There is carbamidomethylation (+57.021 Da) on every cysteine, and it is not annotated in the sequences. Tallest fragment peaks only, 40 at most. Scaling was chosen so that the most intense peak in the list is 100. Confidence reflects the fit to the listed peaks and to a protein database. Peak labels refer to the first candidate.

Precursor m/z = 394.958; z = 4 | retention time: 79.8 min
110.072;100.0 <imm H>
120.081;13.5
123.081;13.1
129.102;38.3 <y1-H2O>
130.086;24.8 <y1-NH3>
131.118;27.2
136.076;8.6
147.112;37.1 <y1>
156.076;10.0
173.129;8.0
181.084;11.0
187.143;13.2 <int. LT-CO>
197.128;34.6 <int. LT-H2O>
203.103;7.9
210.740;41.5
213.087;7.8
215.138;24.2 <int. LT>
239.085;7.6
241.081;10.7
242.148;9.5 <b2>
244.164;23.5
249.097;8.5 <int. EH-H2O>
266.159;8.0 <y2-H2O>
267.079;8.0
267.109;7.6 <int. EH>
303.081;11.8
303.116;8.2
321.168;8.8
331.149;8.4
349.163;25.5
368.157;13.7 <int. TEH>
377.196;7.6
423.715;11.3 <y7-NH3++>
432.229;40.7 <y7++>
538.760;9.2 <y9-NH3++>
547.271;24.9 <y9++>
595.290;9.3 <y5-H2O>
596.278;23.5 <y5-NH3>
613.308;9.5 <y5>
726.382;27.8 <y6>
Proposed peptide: IQELTEHLQSNHK 0.99
Mods: none
Explained intensity: 64%
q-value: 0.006
Observed mass: 1575.803 Da

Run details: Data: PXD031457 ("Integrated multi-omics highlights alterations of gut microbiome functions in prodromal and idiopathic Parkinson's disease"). Experimental condition: organism: human gut metagenome; material: feces; clinical group: idiopathic REM sleep behaviour disorder. Proteins were subjected to digestion with trypsin. MS instrument: Q Exactive HF.